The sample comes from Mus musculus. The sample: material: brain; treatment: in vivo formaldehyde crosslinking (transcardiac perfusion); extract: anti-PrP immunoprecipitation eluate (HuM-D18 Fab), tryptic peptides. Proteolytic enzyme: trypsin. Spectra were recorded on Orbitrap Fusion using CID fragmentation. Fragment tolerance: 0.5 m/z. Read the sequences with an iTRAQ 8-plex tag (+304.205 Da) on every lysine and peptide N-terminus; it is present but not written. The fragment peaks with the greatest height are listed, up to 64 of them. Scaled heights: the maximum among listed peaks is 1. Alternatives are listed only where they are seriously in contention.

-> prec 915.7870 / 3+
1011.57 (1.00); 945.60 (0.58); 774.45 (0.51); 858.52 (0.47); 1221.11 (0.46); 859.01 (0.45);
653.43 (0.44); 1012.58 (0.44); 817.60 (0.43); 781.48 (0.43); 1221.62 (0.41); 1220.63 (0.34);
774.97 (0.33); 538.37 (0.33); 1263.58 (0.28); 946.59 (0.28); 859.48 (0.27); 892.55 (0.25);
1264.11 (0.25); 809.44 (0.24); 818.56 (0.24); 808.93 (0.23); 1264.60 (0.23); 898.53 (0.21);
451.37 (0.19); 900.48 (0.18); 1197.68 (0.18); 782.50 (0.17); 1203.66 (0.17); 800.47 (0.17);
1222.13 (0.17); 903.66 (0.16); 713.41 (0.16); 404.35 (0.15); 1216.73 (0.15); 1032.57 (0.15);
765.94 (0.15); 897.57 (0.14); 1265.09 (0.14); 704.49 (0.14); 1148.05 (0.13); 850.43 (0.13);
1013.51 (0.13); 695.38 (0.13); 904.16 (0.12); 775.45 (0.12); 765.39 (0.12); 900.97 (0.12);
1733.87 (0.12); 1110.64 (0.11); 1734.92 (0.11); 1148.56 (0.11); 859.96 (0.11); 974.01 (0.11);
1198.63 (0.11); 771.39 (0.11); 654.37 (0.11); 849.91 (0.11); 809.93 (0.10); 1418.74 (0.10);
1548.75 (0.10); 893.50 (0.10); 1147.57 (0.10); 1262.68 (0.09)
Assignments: [(451.37, "y1"), (538.37, "y2"), (653.43, "y3"), (781.48, "y4"), (1011.57, "y6"), (1110.64, "y7"), (1197.68, "y8"), (771.39, "y11++"), (900.48, "y14++"), (404.35, "b1"), (704.49, "b4"), (817.60, "b5"), (945.60, "b6"), (1032.57, "b7"), (1203.66, "b9"), (1418.74, "b11"), (774.45, "b12++"), (1733.87, "b14"), (1147.57, "b19++"), (892.55, "y5-H2O"), (800.47, "b5-NH3"), (765.39, "b12-H2O++"), (808.93, "b13-H2O++"), (858.52, "b14-H2O++"), (654.37, "y3 13C"), (782.50, "y4 13C"), (818.56, "b5 13C"), (946.59, "b6 13C"), (1012.58, "y6 13C"), (1198.63, "y8 13C"), (1734.92, "b14 13C")]
Proposed peptide: VDNALQSGNSQESVTEQDSK selected as M+1, 0.30; alternatively VDNALQSGNSQ(+0.98)ESVTEQDSK, 0.30; alternatively VDNALQSGN(+0.98)SQESVTEQDSK, 0.25
Neutral mass: 2744.339 Da (M+1 peak)